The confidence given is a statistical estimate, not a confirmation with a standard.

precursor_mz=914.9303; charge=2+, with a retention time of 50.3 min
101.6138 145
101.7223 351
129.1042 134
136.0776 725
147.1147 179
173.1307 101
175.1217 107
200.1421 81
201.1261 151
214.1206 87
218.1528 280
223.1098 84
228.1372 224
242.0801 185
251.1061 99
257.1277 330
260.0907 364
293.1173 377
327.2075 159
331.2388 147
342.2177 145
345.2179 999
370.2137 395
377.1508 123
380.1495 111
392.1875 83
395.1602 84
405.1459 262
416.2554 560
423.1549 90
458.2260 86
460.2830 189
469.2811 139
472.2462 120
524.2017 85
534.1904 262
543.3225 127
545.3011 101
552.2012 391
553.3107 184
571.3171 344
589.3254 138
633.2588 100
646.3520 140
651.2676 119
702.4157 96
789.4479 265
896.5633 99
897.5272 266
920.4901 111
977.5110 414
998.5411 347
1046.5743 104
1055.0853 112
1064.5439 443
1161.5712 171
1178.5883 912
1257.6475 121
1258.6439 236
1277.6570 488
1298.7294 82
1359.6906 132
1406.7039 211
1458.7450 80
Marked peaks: 147.1147 y1+ +K | 218.1528 y2+ +A | 331.2388 y3+ +I | 460.2830 y4+ +E | 589.3254 y5+ +E | 702.4157 y6+ +L | 789.4479 y7+ +S | 920.4901 y8+ +M | 977.5110 y9+ +G | 1064.5439 y10+ +S | 1178.5883 y11+ +N | 1277.6570 y12+ +V | 1406.7039 y13+ +E | 260.0907 b3+ +DGS | 423.1549 b4+ +Y | 552.2012 b5+ +E | 651.2676 b6+ +V | 129.1042 y1-H2O+ | 200.1421 y2-H2O+ | 201.1261 y2-NH3+ | 571.3171 y5-H2O+ | 1161.5712 y11-NH3+ | 242.0801 b3-H2O+ | 405.1459 b4-H2O+ | 534.1904 b5-H2O+ | 633.2588 b6-H2O+ | 395.1602 a4+ | 214.1206 internal-VN | 223.1098 internal-SY-CO | 251.1061 internal-SY | 293.1173 internal-YE | 380.1495 internal-SYE | 392.1875 internal-YEV | 136.0776 imm Y
Best hit: DGSYEVNSGMSLEEIAK (confidence 0.99)
Modifications: none | Molecular formula: C76H121N19O31S | Precursor mass error: +14.4 ppm | Intensity explained: 57% | Bond coverage: 14 of 16 | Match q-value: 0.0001 | Observed mass: 1827.846 Da | Order not shown by the fragments: D1-S3

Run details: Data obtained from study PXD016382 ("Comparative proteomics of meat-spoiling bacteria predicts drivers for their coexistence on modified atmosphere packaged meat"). The sample: material: bacterial cells; medium: meat simulation medium; time: exponential growth phase. Cleavage enzyme: trypsin. Mass spectrometer: Q Exactive HF-X. Fragmentation method: HCD.